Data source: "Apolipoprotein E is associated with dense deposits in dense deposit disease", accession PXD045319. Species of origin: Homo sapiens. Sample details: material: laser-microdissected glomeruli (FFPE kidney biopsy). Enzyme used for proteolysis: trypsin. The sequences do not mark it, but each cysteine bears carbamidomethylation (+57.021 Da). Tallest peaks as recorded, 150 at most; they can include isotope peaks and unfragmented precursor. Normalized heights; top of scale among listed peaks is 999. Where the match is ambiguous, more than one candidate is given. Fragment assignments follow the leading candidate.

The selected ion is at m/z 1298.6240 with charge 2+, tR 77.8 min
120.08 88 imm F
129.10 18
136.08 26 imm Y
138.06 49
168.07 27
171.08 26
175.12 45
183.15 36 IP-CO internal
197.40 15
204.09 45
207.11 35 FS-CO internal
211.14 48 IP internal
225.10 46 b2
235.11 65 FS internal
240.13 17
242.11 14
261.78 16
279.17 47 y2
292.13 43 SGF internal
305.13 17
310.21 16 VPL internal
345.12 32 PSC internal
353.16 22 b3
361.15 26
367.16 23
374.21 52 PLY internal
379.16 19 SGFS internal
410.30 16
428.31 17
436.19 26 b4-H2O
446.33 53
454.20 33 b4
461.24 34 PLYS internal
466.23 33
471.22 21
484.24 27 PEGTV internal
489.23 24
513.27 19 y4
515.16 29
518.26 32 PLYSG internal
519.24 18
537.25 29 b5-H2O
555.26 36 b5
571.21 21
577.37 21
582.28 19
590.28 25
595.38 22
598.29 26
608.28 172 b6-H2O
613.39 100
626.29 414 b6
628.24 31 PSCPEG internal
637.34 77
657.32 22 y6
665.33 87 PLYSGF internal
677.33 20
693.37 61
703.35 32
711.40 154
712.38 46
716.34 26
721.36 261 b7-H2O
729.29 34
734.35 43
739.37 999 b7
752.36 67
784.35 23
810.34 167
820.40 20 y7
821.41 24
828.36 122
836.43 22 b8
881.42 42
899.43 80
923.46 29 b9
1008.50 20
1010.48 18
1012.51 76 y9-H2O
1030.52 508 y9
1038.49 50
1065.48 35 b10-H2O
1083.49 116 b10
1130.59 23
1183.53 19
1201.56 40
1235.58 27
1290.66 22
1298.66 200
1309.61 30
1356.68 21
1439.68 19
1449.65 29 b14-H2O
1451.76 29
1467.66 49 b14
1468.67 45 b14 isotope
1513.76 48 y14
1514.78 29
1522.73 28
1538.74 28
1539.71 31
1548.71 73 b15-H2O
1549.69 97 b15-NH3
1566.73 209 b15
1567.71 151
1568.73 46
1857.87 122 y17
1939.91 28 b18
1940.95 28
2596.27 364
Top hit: HSQTTAIPSCPEGTVPLYSGFSFL (99%)
Elemental formula: C117H174N28O37S
Monoisotopic mass: 2595.2315 Da
Mass error: +0.7 ppm
Matched intensity: 59%
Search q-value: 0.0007
From protein: Collagen alpha-3(IV) chain (COL4A3, Q01955)
Protein positions: 1451-1474
Protein's organism: Homo sapiens
Termini: one end was not made by the enzyme